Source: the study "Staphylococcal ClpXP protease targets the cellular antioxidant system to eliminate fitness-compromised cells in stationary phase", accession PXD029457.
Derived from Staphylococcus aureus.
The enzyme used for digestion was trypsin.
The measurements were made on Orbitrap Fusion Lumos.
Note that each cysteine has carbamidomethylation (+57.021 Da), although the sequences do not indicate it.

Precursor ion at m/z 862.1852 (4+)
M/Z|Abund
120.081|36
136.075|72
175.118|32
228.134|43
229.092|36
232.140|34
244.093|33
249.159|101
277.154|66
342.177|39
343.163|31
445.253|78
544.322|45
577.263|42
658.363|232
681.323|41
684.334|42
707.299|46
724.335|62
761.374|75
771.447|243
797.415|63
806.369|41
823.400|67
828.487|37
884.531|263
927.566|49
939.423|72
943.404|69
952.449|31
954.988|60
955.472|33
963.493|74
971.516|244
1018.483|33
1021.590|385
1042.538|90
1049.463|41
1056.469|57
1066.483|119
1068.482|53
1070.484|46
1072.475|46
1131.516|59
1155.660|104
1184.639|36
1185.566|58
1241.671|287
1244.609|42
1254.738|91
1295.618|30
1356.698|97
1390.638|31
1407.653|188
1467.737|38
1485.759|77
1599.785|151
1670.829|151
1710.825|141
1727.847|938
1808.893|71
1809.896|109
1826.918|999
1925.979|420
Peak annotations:
* 175.118 = y1 +R
* 232.140 = y2 +G
* 445.253 = y4 +NV
* 544.322 = y5 +V
* 658.363 = y6 +N
* 771.447 = y7 +I
* 884.531 = y8 +L
* 1021.590 = y9 +H
* 1184.639 = y10 +Y
* 1241.671 = y11 +G
* 1356.698 = y12 +D
* 1485.759 = y13 +E
* 1599.785 = y14 +N
* 1670.829 = y15 +A
* 1727.847 = y16 +G
* 1826.918 = y17 +V
* 1925.979 = y18 +V
* 963.493 = y18 2+
* 277.154 = b2 +IY
* 577.263 = b5 +ADN
* 724.335 = b6 +F
* 823.400 = b7 +V
* 1066.483 = b9 +QD
* 1407.653 = b12 +LNN
* 1467.737 = y13-H2O
* 1710.825 = y16-NH3
* 1808.893 = y17-H2O
* 1809.896 = y17-NH3
* 954.988 = y18-NH3 2+
* 707.299 = b6-NH3
* 806.369 = b7-NH3
* 1049.463 = b9-NH3
* 1390.638 = b12-NH3
* 249.159 = a2
* 228.134 = int(VQ)
* 229.092 = int(NN)
* 244.093 = int(QD)
* 342.177 = int(LNN)
* 343.163 = int(VQD)
* 120.081 = F immonium
* 136.075 = Y immonium
Top hit: IYADNFVQDLNNLVVGANEDGYHLINVNVGR [very high]
Modifications: none; Calculated monoisotopic mass: 3444.7062 Da; Matched intensity: 81%; Bonds covered: 23 of 30